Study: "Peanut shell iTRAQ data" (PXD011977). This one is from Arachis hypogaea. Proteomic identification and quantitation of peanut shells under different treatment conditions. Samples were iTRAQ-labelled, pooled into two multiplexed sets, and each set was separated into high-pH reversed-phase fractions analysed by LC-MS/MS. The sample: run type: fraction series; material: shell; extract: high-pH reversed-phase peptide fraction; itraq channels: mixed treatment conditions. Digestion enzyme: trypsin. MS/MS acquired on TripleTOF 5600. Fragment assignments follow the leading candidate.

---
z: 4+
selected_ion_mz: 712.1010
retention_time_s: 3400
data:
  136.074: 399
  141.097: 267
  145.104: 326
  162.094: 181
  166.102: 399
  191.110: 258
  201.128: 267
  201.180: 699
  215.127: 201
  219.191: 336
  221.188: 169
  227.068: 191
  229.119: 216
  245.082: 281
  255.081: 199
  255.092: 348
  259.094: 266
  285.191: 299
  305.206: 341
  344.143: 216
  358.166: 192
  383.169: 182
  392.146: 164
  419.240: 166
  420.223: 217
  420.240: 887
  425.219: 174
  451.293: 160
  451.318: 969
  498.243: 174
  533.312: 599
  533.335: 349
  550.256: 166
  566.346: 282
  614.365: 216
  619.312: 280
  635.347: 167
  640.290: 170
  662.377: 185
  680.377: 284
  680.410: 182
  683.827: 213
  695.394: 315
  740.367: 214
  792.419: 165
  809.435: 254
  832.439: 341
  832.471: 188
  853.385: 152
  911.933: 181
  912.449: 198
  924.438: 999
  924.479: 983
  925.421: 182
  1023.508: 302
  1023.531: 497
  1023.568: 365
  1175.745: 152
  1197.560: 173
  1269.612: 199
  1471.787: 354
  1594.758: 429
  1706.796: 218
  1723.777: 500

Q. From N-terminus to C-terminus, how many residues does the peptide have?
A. It has 18 residues.

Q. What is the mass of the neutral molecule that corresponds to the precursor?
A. Applying (m/z − 1.00728) × 4 yields 2844.375 Da.

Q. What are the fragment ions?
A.
136.074	imm Y
344.143	int. EDV
392.146	int. FED
420.240	b(1)
451.318	y(1)
566.346	y(2)
619.312	y(7)^2
662.377	b(3)-18
683.827	y(8)^2
695.394	y(3)
740.367	y(9)^2
809.435	b(4)
832.439	y(4)
853.385	y(11)-18^2
911.933	y(12)^2
924.479	b(5)
1023.531	b(6)
1594.758	y(10)
1706.796	y(11)-17
1723.777	y(11)

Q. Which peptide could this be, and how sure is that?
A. [iTRAQ8plex]-DLFEDVVEDLENQYHEDK[iTRAQ8plex] (secure)

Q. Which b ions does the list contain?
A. b1, b4, b5 and b6.

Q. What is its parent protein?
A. Pre-mRNA-processing protein (Ahy_B06g085899, A0A444YVX5), residues 742 to 759 (other genes whose proteins hold it: 2).